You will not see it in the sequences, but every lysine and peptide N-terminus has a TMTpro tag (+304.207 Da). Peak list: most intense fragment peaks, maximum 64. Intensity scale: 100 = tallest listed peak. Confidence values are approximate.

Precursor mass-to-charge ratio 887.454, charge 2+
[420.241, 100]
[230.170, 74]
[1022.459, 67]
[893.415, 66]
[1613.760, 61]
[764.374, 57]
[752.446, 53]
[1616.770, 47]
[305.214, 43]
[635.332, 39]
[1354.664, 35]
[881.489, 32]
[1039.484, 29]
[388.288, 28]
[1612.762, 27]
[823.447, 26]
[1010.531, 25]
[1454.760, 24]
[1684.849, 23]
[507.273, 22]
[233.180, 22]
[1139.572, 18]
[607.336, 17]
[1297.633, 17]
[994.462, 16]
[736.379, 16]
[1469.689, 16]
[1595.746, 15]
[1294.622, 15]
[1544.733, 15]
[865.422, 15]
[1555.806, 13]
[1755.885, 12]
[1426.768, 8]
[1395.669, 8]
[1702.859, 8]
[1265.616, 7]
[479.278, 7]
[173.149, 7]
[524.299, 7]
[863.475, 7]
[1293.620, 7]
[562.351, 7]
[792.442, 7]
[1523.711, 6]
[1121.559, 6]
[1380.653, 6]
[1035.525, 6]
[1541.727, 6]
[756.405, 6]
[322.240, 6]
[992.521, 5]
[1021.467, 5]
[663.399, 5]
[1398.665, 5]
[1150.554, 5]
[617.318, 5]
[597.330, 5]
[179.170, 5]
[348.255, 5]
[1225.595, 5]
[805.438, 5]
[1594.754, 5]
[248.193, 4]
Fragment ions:
- 305.214: whole tag
- 420.241: b1
- 479.278: a2
- 507.273: b2
- 562.351: internal-EK
- 607.336: a3
- 617.318: b3-H2O
- 635.332: b3
- 663.399: internal-EKT
- 736.379: a4
- 752.446: y4
- 764.374: b4
- 792.442: internal-EEKT
- 863.475: y5-H2O
- 865.422: a5
- 881.489: y5
- 893.415: b5
- 992.521: y6-H2O
- 994.462: a6
- 1010.531: y6
- 1022.459: b6
- 1121.559: y7-H2O
- 1139.572: y7
- 1354.664: y9
- 1426.768: a7
- 1454.760: b7
- 1555.806: b8
- 1684.849: b9
Best candidate: DSQEEEKTEA (high)
Modified residues: only the fixed ones | Formula: C61[13C]14H122N14[15N]4O30 | Theoretical neutral mass: 1772.8925 Da | Explained intensity: 58% | Measured neutral mass: 1772.893 Da | Order not shown by the fragments: none

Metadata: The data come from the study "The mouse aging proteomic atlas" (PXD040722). Organism(s): Mus musculus. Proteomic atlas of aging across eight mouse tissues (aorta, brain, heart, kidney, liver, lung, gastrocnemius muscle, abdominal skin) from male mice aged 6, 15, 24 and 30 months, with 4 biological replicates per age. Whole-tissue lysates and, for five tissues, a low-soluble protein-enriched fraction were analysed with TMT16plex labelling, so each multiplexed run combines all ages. Conditions of this sample: strain: C57BL/6J; genotype: wild type; mixed in run: ages 6, 15, 24 and 30 months. Digestion was done with trypsin. The instrument was Orbitrap Fusion Lumos.